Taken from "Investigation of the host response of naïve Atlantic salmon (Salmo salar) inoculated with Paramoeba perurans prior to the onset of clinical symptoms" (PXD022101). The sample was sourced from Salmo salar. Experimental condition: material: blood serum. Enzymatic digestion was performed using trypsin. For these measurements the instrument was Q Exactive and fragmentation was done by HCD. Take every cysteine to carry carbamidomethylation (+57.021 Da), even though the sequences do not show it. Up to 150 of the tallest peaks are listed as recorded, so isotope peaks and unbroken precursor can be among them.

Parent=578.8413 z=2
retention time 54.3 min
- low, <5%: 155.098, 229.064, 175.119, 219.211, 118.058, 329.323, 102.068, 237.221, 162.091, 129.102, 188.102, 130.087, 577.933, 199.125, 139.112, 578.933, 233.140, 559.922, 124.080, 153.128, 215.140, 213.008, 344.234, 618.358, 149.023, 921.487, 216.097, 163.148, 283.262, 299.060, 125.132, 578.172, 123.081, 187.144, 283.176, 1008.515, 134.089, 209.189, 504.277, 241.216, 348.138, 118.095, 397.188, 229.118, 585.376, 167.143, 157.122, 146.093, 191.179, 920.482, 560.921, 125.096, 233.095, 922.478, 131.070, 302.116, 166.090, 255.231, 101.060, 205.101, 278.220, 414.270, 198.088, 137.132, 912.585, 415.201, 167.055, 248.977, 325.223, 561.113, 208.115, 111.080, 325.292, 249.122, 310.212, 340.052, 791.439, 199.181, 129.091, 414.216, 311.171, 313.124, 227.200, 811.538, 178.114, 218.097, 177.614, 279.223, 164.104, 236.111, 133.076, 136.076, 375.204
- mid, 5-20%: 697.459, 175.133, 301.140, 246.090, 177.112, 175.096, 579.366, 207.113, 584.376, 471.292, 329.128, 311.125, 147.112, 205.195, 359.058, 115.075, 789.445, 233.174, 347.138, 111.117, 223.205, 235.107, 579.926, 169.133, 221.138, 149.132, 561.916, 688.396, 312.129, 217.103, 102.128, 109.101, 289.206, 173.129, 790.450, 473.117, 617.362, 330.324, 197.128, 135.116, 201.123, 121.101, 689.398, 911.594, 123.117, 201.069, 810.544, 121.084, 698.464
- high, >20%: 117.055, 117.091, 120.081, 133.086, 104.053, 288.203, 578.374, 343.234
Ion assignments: 104.053 -> immonium M | 129.102 -> y1-H2O | 130.087 -> y1-NH3 | 147.112 -> y1 | 218.097 -> a2 | 229.064 -> b2-NH3 | 246.090 -> b2 | 325.223 -> y3-H2O | 329.128 -> b3-H2O | 343.234 -> y3 | 344.234 -> y3 13C | 347.138 -> b3 | 348.138 -> b3 13C | 414.270 -> y4 | 471.292 -> y5 | 584.376 -> y6 | 585.376 -> y6 13C | 697.459 -> y7 | 698.464 -> y7 13C | 810.544 -> y8 | 911.594 -> y9
Top hit: MNTILLGAPVK (99%)
PTMs: none | Elemental formula: C52H93N13O14S | Calculated mass: 1155.6686 Da | Precursor error: -0.4 ppm | Cleavages seen: 8 of 10 | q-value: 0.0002 | Taxon: Salmo salar | Neutral mass: 1155.668 Da | Residues the ladder does not order: M1-N2, P9-V10